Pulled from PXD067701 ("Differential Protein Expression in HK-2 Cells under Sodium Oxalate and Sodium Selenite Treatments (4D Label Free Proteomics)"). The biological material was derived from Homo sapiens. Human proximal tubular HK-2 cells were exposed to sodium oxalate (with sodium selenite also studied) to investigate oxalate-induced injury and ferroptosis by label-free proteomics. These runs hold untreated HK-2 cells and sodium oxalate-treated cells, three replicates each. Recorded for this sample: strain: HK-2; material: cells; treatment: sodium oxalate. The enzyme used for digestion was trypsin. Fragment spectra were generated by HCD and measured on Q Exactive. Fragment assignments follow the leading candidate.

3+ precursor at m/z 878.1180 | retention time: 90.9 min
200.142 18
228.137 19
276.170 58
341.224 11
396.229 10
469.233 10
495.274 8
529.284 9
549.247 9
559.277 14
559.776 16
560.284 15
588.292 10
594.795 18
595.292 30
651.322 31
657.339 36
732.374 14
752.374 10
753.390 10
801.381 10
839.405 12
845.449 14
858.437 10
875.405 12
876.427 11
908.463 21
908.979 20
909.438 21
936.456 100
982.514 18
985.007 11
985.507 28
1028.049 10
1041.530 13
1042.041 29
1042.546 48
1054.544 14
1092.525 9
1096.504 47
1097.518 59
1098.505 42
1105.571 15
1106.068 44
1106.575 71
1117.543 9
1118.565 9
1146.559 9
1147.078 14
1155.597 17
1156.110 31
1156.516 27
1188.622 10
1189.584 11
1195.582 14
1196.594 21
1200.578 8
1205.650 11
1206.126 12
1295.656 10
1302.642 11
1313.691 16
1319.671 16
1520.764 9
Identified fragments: y5+ at 732.374 | y6+ at 845.449 | y7+ at 982.514 | y10+ at 1313.691 | y10++ at 657.339 | y14++ at 875.405 | y19++ at 1146.559 | b2+ at 228.137 | b3+ at 341.224 | b12+ at 1319.671 | b12-NH3+ at 1302.642 | b12-H2O++ at 651.322 | a2+ at 200.142
Leading candidate: NLLALDKDSFSDPYAHIC(+57.02)FLHR (0.90)
Mods: carbamidomethylation on C18
Chemical formula: C119H178N32O34S
Monoisotopic mass: 2631.2904 Da
Mass error: +15.9 ppm
Share of listed intensity explained: 17%
Backbone bonds with an ion: 7 of 21
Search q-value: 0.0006
Protein match: Myoferlin (MYOF, Q9NZM1)
Species: Homo sapiens
Precursor neutral mass: 2631.332 Da